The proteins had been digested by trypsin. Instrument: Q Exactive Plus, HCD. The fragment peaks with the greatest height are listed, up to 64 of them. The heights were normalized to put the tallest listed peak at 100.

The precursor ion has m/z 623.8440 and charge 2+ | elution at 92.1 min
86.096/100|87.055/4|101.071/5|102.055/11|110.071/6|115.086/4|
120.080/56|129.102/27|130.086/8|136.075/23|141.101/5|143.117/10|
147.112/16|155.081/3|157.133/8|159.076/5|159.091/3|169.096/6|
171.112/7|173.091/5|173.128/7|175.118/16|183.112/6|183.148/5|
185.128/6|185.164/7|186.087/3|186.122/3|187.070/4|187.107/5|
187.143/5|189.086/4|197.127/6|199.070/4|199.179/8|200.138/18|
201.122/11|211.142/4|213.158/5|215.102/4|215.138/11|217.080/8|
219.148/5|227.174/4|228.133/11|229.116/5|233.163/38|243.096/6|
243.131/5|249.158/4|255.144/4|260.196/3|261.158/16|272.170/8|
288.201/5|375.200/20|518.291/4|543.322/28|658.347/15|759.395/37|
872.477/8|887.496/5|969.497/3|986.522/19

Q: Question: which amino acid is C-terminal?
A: The residue is arginine (R).

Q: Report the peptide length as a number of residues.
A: Residues: 11.

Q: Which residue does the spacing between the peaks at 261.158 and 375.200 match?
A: Observed 114.042, residue mass 114.043, matched to asparagine (N).

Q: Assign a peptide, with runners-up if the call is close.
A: FINITN[Deamidated]GITPR (99%)

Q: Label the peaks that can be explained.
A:
175.118	y1
272.170	y2
543.322	y5
658.347	y6
759.395	y7
872.477	y8
986.522	y9
261.158	b2
375.200	b3
255.144	y2-NH3
969.497	y9-NH3
233.163	a2
143.117	internal-GI-CO
171.112	internal-GI
187.143	internal-IT-CO
189.086	internal-TN[Deamidated]-CO
197.127	internal-IT-H2O
199.070	internal-TN[Deamidated]-H2O
200.138	internal-IN-CO
215.138	internal-IT
217.080	internal-TN[Deamidated]
228.133	internal-IN
86.096	immonium L/I
87.055	immonium N
120.080	immonium F

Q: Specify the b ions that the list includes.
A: b2 and b3.

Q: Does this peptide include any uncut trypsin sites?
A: The peptide contains none.